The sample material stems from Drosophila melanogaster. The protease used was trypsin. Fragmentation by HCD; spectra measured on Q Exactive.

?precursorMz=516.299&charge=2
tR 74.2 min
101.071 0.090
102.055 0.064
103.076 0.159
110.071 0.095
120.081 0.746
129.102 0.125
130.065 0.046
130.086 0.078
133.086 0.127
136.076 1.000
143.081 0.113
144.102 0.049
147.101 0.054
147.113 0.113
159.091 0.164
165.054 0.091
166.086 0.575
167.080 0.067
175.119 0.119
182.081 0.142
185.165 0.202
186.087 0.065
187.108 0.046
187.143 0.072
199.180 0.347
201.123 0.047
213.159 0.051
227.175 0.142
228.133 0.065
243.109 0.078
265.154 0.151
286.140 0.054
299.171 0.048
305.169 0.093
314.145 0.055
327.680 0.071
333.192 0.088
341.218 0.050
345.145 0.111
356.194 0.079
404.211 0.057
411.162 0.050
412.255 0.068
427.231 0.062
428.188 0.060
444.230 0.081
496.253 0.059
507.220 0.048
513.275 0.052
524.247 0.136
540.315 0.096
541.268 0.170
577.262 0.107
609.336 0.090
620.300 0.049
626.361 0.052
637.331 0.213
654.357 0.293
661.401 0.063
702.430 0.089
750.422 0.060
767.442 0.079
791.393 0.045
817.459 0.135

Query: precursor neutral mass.
1030.583 Da = 2 × (m/z − 1.00728).

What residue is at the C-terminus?
Phenylalanine (F).

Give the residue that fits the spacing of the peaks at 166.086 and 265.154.
Measured gap 99.068 versus residue mass 99.068: a match to valine (V).

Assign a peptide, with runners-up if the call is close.
IIGQQNIVF - secure

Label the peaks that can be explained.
{"y1": 166.086, "y2": 265.154, "b2": 227.175, "b4": 412.255, "b5": 540.315, "b6": 654.357, "b7": 767.442, "b6-NH3": 637.331, "a2": 199.180, "a6": 626.361, "int(IGQ)": 299.171, "int(GQQ)": 314.145, "int(QNI)": 356.194, "int(IGQQ)": 427.231, "int(GQQN)": 428.188, "imm Q": 101.071, "imm F": 120.081}

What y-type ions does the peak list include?
y1 and y2.